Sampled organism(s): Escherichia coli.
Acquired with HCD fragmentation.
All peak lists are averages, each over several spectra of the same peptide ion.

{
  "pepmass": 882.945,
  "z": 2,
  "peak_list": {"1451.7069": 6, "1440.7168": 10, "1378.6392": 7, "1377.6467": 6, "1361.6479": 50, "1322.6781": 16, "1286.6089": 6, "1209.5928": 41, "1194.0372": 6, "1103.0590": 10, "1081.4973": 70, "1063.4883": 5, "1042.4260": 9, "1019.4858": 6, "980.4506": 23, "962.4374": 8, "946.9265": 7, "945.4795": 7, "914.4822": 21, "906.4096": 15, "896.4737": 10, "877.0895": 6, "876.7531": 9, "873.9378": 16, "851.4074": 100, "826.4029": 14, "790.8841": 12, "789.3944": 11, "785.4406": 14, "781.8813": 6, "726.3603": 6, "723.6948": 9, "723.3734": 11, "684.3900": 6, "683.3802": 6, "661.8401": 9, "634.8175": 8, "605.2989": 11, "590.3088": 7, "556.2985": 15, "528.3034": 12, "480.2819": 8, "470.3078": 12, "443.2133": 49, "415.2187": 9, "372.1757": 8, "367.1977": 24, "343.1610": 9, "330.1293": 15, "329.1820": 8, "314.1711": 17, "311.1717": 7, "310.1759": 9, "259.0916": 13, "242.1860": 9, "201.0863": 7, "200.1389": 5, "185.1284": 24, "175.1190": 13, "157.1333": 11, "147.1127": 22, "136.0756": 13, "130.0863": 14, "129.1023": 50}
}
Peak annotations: y1 = 147.1127, y2 = 310.1759, y3 = 367.1977, y4 = 480.2819, y8 = 851.4074, y9 = 980.4506, y10 = 1081.4973, y11 = 1209.5928, y11^2 = 605.2989, y12 = 1322.6781, y12^2 = 661.8401, y13 = 1451.7069, y13^2 = 726.3603, y14^2 = 790.8841, y15^2 = 826.4029, b2 = 185.1284, b3 = 314.1711, b4 = 443.2133, b5 = 556.2985, b6 = 684.3900, b7 = 785.4406, b8 = 914.4822, y1-H2O = 129.1023, y1-NH3 = 130.0863, y9-H2O = 962.4374, y10-H2O = 1063.4883, y14-H2O^2 = 781.8813, b8-H2O = 896.4737, a2 = 157.1333, a4 = 415.2187, a5 = 528.3034, precursor-H2O^2 = 873.9378, int(AE) = 201.0863, int(LK) = 242.1860, int(EE) = 259.0916, int(AEE) = 330.1293, int(EEL) = 372.1757, Imm-Y = 136.0756
Suggested sequence: IAEELKTEPGGC(cam)IGYK
Estimated confidence: 99%
PTMs: carbamidomethylation on C12; Elemental formula: C77H125N19O26S; Calculated mass: 1763.8764 Da; Backbone bonds with an ion: 12 of 15; Protein match: ATP-dependent RNA helicase HrpA (hrpA, P43329); Position in protein: 142-157; Protein's organism: Escherichia coli; Residues whose order the peaks leave open: P9-C12